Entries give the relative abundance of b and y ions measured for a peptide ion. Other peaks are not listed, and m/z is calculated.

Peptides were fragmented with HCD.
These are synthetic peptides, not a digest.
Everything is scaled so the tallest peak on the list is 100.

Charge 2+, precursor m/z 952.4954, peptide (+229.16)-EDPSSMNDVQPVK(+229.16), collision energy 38
359.213 / 16 b1
376.276 / 45 y1
474.240 / 100 b2
475.344 / 3 y2
571.292 / 2 b3
572.397 / 79 y3
658.325 / 6 b4
700.456 / 9 y4
745.357 / 7 b5
799.524 / 11 y5
876.397 / 5 b6
914.551 / 3 y6
990.440 / 3 b7
1028.594 / 3 y7
1105.467 / 32 b8
1159.634 / 2 y8
1204.535 / 7 b9
1332.594 / 11 b10
1430.751 / 9 y11

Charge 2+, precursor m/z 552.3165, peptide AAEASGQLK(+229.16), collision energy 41
143.081 / 49 b2
272.124 / 50 b3
343.161 / 15 b4
376.276 / 100 y1
489.360 / 70 y2
617.418 / 19 y3
674.440 / 73 y4
761.472 / 84 y5
832.509 / 31 y6

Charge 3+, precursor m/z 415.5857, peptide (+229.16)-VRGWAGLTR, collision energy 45
175.119 / 100 y1
195.129 / 1 y3++
243.174 / 18 b2++
271.684 / 8 b3++
276.167 / 21 y2
329.239 / 35 b1
364.724 / 5 b4++
389.251 / 10 y3
400.242 / 11 b5++
428.753 / 20 b6++
446.272 / 43 y4
485.340 / 1 b2
517.309 / 43 y5
542.361 / 2 b3
703.389 / 11 y6
728.440 / 5 b4
760.410 / 21 y7
799.478 / 2 b5
856.499 / 11 b6

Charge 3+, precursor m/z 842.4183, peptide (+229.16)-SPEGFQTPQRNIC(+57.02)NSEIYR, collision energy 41
175.119 / 100 y1
317.202 / 90 b1
338.182 / 18 y2
451.266 / 38 y3
543.298 / 23 b3
580.309 / 6 y4
600.319 / 71 b4
662.825 / 4 y10++
667.341 / 10 y5
679.357 / 9 b10++
736.378 / 9 b11++
747.387 / 44 b5
775.381 / 7 y12++
781.384 / 12 y6
792.920 / 8 b12++
825.904 / 5 y13++
872.936 / 6 b13++
875.446 / 31 b6
929.957 / 13 b14++
941.415 / 25 y7
976.494 / 17 b7
991.979 / 10 y16++
1037.994 / 8 b16++
1054.499 / 13 y8
1105.026 / 12 y18++
1168.542 / 16 y9

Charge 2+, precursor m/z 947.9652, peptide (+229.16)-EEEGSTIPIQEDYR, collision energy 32
175.119 / 13 y1
338.182 / 100 y2
359.213 / 15 b1
453.209 / 7 y3
488.255 / 13 b2
582.252 / 2 y4
617.298 / 12 b3
674.319 / 5 b4
710.310 / 3 y5
761.352 / 8 b5
823.394 / 1 y6
862.399 / 24 b6
920.447 / 26 y7
975.483 / 28 b7
1033.531 / 3 y8
1072.536 / 1 b8
1134.579 / 3 y9
1185.620 / 3 b9
1221.611 / 2 y10
1278.632 / 7 y11
1313.679 / 1 b10
1407.675 / 4 y12
1442.721 / 1 b11
1536.718 / 4 y13
1557.748 / 9 b12
1720.812 / 2 b13

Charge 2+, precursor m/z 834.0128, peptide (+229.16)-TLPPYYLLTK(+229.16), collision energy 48
331.218 / 100 b1
376.276 / 21 y1
444.302 / 29 b2
477.323 / 23 y2
541.355 / 2 b3
590.407 / 14 y3
703.492 / 6 y4
801.471 / 2 b5
866.555 / 3 y5
1029.618 / 2 y6
1126.671 / 2 y7